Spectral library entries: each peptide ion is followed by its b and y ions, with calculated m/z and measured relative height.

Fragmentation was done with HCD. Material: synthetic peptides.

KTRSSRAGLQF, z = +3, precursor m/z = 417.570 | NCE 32
166.086 652 y1+
230.150 8 b2+
294.145 12 y2+
358.712 26 b6++
394.230 6 b7++
422.741 260 b8++
479.283 999 b9++
543.312 780 b10++
561.804 69 y10++
844.475 11 b8+
957.559 7 b9+

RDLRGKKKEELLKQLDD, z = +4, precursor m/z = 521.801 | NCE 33
134.045 426 y1+
249.072 346 y2+
271.164 44 b4++
272.135 999 b2+
328.214 117 b8+++
362.156 45 y3+
371.228 86 b9+++
414.242 260 b10+++
427.770 95 b7++
451.937 519 b11+++
489.632 353 b12+++
490.214 35 y4+
491.817 96 b8++
532.330 232 b13+++
556.338 58 b9++
575.016 483 b14+++
605.023 806 y15+++
612.711 378 b15+++
615.832 28 y10++
618.309 162 y5+
620.860 103 b10++
651.053 362 b16+++
677.402 109 b11++
731.393 190 y6+
733.944 156 b12++
797.991 62 b13++
844.477 59 y7+
862.021 27 b14++
973.520 34 y8+
1102.563 21 y9+

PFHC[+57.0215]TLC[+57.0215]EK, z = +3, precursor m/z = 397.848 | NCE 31
147.113 310 y1+
191.597 296 b3++
245.128 18 b2+
271.613 108 b4++
276.155 248 y2+
322.136 115 b5++
378.679 16 b6++
382.187 494 b3+
436.186 999 y3+
474.207 507 y7++
542.218 83 b4+
547.742 147 y8++
549.270 507 y4+
643.266 144 b5+
650.318 347 y5+
756.350 78 b6+
810.348 582 y6+
947.407 21 y7+

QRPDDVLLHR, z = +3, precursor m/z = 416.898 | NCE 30
156.593 71 y2++
175.119 364 y1+
213.135 92 y3++
269.677 105 y4++
285.167 64 b2+
306.640 127 b5++
312.178 326 y2+
425.262 820 y3+
497.247 60 b4+
538.346 555 y4+
612.274 999 b5+
711.342 452 b6+
824.426 171 b7+

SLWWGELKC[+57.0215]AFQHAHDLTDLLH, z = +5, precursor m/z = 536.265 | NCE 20
156.077 157 y1+
201.123 920 b2+
299.663 22 y5++
382.245 31 y3+
387.203 75 b3+
482.248 21 y8++
482.909 12 y12+++
497.272 77 y4+
517.767 21 y9++
559.932 45 y14+++
573.282 20 b4+
586.296 51 y10++
598.320 201 y5+
602.630 19 y15+++
616.300 974 b10++
617.963 31 b15+++
640.325 61 y16+++
650.326 12 y11++
656.305 34 b16+++
683.339 15 y17+++
694.000 26 b17+++
702.346 999 y18+++
711.404 21 y6+
723.860 40 y12++
759.378 51 y13++
764.372 367 y19+++
766.025 31 b19+++
803.720 20 b20+++
826.430 30 y7+
839.394 37 y14++

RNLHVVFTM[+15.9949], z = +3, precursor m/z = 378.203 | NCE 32
166.053 297 y1+
261.151 798 b4++
267.101 41 y2+
271.151 225 b2+
310.685 549 b5++
360.219 177 b6++
384.235 591 b3+
433.753 11 b7++
521.294 999 b4+
620.363 225 b5+
719.431 80 b6+
866.500 10 b7+

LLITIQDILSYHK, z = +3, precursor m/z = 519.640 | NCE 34
147.113 315 y1+
227.175 999 b2+
284.172 272 y2+
441.307 106 b4+
447.235 134 y3+
502.264 417 y8++
534.267 456 y4+
558.806 222 y9++
609.330 351 y10++
647.351 591 y5+
665.872 242 y11++
760.435 245 y6+
875.462 724 y7+
1003.521 555 y8+
1116.605 240 y9+
1217.652 232 y10+

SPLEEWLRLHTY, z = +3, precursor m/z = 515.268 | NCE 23
182.081 40 y1+
185.092 189 b2+
283.129 109 y2+
298.176 57 b3+
345.190 6 y5++
401.732 6 y6++
420.188 11 y3+
427.219 34 b4+
494.772 49 y7++
506.267 19 b8++
533.272 22 y4+
556.261 10 b5+
559.293 110 y8++
562.809 6 b9++
623.814 389 y9++
631.338 127 b10++
680.356 999 y10++
681.862 89 b11++
689.373 7 y5+
728.883 169 y11++
1124.610 14 b9+

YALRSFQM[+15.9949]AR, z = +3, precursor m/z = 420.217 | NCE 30
175.119 106 y1+
235.108 99 b2+
246.156 63 y2+
393.191 61 y3+
456.229 61 y7++
512.771 623 y8++
521.250 35 y4+
548.290 999 y9++
591.325 9 b5+
668.318 6 y5+
738.393 25 b6+
755.350 46 y6+

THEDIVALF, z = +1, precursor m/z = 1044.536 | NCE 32
239.114 383 b2+
368.156 230 b3+
483.183 999 b4+
596.267 696 b5+
695.336 529 b6+
766.373 553 b7+
879.457 200 b8+

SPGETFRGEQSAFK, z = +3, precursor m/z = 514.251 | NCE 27
147.113 39 y1+
183.113 6 y3++
185.092 95 b2+
242.114 24 b3+
294.181 29 y2+
371.156 17 b4+
452.250 6 y4+
535.275 33 y9++
545.252 7 b10++
580.309 8 y5+
585.799 151 y10++
624.286 7 b12++
650.320 104 y11++
678.831 999 y12++
727.357 140 y13++
766.373 7 y7+